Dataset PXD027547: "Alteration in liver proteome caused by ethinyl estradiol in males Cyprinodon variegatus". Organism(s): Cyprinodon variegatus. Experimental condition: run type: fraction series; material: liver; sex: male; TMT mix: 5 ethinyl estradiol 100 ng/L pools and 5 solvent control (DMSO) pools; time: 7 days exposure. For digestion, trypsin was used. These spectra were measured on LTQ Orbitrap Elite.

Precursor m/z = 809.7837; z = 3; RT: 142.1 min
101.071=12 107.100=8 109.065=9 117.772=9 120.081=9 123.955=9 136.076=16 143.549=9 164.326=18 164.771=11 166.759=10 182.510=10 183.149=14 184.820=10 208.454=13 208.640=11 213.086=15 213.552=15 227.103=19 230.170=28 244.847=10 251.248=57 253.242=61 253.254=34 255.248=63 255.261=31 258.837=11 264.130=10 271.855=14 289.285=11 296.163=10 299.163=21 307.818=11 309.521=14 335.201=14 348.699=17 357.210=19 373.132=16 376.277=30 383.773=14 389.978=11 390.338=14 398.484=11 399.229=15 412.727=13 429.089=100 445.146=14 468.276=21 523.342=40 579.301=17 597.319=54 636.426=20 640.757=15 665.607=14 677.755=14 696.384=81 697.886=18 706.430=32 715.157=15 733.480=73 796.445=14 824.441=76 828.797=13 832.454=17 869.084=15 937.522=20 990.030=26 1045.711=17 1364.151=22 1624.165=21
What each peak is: 376.277 = y1; 523.342 = y2; 636.426 = y3; 733.480 = y4; 468.276 = b2; 597.319 = b3; 299.163 = b3++; 696.384 = b4; 348.699 = b4++; 824.441 = b5; 412.727 = b5++; 937.522 = b6; 579.301 = b3-H2O; 101.071 = immonium Q; 120.081 = immonium F; 230.170 = cleaved tag
Call: [TMT6plex]-HTEVQILPEMGETPLFK[TMT6plex] - 99%
Modified residues: a TMT 6/10/11-plex tag on the N-terminus and a TMT 6/10/11-plex tag on K17
Formula: C105[13C]8H181N23[15N]2O31S
Theoretical neutral mass: 2426.3285 Da
Mass error: +0.3 ppm
Intensity explained: 34%
Bond coverage: 9 of 16
Taxon: Cyprinodon variegatus